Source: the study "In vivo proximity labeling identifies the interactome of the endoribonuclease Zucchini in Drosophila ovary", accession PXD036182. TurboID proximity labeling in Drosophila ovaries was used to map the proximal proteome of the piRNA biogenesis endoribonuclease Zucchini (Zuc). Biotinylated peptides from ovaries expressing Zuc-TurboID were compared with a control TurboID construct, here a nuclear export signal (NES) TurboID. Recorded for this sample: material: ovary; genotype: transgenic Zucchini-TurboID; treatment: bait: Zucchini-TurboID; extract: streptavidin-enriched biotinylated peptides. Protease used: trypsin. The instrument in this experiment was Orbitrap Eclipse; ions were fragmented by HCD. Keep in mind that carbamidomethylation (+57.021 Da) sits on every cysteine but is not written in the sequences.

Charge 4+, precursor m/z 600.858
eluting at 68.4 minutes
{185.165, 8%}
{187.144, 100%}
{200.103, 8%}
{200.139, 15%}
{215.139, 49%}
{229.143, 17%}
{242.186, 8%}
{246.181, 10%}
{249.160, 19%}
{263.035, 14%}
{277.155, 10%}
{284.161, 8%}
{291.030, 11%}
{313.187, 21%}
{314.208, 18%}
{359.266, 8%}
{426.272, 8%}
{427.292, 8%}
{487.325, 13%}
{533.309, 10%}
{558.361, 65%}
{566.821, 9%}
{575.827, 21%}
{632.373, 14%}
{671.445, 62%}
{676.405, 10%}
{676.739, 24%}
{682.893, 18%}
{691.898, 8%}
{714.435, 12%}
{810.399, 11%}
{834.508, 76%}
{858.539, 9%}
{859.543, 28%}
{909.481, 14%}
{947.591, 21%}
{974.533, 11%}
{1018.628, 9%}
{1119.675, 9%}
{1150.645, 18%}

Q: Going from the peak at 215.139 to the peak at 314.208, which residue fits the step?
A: The separation is 99.069, consistent with valine (V) at residue mass 99.068.

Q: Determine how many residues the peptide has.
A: The peptide has 22 residues.

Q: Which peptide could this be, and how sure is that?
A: TIVLKPAEQTSLTALYIAQLVK
Estimated confidence: secure

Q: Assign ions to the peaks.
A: 187.144: a2 | 200.103: AQ internal | 215.139: b2 | 242.186: LK internal | 246.181: y2 | 249.160: LY-CO internal | 277.155: LY internal | 313.187: IAQ internal | 314.208: b3 | 359.266: y3 | 426.272: IAQL internal | 427.292: b4 | 487.325: y4 | 558.361: y5 | 575.827: b11-H2O^2 | 632.373: b12-H2O^2 | 671.445: y6 | 682.893: b13-H2O^2 | 691.898: b13^2 | 834.508: y7 | 947.591: y8 | 1018.628: y9 | 1119.675: y10 | 1150.645: b11-H2O

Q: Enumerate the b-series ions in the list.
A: b2, b3, b4 and b13.

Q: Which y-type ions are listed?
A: y2, y3, y4, y5, y6, y7, y8, y9 and y10.

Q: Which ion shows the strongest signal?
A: m/z 187.144: a2, the first 2 residues (TI), charge 1+, minus CO.

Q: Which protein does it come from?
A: aldehyde dehydrogenase (NAD(+)) (Q4QPQ0), residues 251 to 272 (other genes whose proteins hold it: 1).